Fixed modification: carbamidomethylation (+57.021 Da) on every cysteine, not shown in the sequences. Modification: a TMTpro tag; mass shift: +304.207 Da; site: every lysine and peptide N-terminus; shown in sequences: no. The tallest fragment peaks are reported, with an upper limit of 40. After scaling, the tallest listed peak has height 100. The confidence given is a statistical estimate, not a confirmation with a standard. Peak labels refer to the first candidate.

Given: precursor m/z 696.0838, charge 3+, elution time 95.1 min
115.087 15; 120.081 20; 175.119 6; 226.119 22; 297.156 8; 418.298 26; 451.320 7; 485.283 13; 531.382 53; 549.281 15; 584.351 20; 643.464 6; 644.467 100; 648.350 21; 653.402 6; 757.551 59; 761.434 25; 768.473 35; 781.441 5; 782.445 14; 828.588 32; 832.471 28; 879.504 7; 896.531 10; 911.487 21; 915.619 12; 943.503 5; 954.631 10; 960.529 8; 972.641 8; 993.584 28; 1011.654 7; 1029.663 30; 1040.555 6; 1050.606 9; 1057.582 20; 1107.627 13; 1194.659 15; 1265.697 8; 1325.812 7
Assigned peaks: y1 +R = 175.119, y4 +NIM[+15.9949] = 549.281, y5 +V = 648.350, y6 +L = 761.434, y7 +A = 832.471, y8 +Q = 960.529, y9 +P = 1057.582, b1 +L = 418.298, b2 +I = 531.382, b3 +I = 644.467, b4 +L = 757.551, b5 +A = 828.588, b6 +S = 915.619, b7 +G = 972.641, b8 +G = 1029.663, b11 +PQA = 1325.812, y4-64 = 485.283, y5-64 = 584.351, y7-64 = 768.473, y8-64 = 896.531, y8-17 = 943.503, y9-64 = 993.584, y9-17 = 1040.555, y10-64 = 1050.606, y11-64 = 1107.627, y12-64 = 1194.659, y13-64 = 1265.697, b7-18 = 954.631, b8-18 = 1011.654, int(PQ) = 226.119, int(PQA) = 297.156
Putative peptide: LIILASGGPQALVNIM[+15.9949]R, 99%
PTMs: oxidation on M16
Elemental formula: C87[13C]7H165N23[15N]2O25S
Calculated mass: 2085.2305 Da
Precursor error: -0.4 ppm
Share of listed intensity explained: 87%
Bonds covered: 14 of 16
Taxon: Rattus norvegicus

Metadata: organism=Rattus norvegicus. Experimental condition: material: hippocampus; time: aged (70 weeks old at start); tmt mix: ethanol gavage and water gavage rats; fraction: 11. For digestion, trypsin was used. Measurements were performed with Q Exactive HF as the instrument.